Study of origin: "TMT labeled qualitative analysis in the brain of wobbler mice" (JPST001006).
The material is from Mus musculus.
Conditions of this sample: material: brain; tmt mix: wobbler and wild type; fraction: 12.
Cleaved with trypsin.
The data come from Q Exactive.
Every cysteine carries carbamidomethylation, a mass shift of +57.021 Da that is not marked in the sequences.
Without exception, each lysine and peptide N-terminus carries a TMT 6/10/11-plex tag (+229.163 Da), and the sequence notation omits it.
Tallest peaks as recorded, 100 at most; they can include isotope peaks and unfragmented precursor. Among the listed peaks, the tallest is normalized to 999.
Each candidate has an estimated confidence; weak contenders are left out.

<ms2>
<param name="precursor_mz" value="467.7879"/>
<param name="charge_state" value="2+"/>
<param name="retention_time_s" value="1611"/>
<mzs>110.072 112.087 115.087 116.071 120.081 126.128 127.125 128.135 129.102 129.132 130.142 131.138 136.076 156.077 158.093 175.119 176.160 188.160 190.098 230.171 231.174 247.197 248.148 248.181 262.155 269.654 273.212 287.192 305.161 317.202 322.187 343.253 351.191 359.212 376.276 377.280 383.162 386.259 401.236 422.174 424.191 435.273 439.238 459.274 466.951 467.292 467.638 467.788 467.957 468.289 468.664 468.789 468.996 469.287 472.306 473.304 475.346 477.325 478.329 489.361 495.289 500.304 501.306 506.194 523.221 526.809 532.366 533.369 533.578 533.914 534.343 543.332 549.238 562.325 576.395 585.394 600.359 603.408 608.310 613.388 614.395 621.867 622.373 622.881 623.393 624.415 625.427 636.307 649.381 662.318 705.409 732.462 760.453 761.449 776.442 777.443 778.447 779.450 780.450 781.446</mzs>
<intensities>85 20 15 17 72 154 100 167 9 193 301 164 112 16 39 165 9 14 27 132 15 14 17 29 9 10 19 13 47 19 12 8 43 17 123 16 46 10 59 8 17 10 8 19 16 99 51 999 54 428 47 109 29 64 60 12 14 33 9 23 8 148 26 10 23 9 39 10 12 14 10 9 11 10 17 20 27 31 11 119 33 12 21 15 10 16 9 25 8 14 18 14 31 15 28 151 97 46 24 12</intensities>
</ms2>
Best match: GLAAAFR (confidence 65%)
Annotation:
175.119 → y1
322.187 → y2
287.192 → b1
613.388 → b5
760.453 → b6
158.093 → y1-NH3
305.161 → y2-NH3
585.394 → a5
732.462 → a6
459.274 → p-NH3++
467.788 → p++
112.087 → immonium R-NH3
120.081 → immonium F
230.171 → intact tag
126.128 → tag reporter
127.125 → tag reporter
128.135 → tag reporter
129.132 → tag reporter
130.142 → tag reporter
131.138 → tag reporter
231.174 → intact tag isotope
468.289 → p++ isotope
468.789 → p++ 2nd isotope
469.287 → p++ 3rd isotope
614.395 → b5 isotope